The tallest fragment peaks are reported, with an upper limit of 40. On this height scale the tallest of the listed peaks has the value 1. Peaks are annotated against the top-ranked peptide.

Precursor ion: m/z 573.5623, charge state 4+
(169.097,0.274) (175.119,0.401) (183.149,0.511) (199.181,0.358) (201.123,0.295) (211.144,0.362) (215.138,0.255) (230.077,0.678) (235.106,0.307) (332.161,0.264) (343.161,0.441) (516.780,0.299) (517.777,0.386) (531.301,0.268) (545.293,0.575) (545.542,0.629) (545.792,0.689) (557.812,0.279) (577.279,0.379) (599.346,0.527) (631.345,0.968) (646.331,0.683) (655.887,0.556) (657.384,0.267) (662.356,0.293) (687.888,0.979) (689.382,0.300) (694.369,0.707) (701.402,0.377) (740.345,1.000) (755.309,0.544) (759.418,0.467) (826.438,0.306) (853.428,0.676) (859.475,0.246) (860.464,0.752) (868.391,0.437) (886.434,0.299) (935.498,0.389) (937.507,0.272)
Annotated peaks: 175.119 -> y1+; 183.149 -> a2+; 211.144 -> b2+; 516.780 -> y9++; 545.293 -> y10++; 545.792 -> y10++ 13C; 694.369 -> y18+++; 701.402 -> y6+; 935.498 -> y8+
Proposed peptide: IPPAYVK(+57.02)TFQGPPHGIQVER
Probability correct: 25%
Lower-ranked matches: (+57.02)-IPPAYVKTFQGPPHGIQVER, 10%
The fragments leave the site open.
Precursor neutral mass: 2290.220 Da

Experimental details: The origin of the sample is Nicotiana benthamiana. The study asks how TOR kinase regulates the chloroplast ppGpp synthase RSH3. Proteomic runs in Nicotiana benthamiana leaves test proximity labelling of proteins by TurboID-LST8 against a TurboID-YFP control (with or without co-expressed RSH3-GFP, 30 min or 2 h biotin). They also map phosphosites on immunoprecipitated RSH3 N-terminal region-GFP after TOR inhibition with AZD-8055 or a mock control. The digesting enzyme was trypsin. These are HCD spectra acquired on Q Exactive.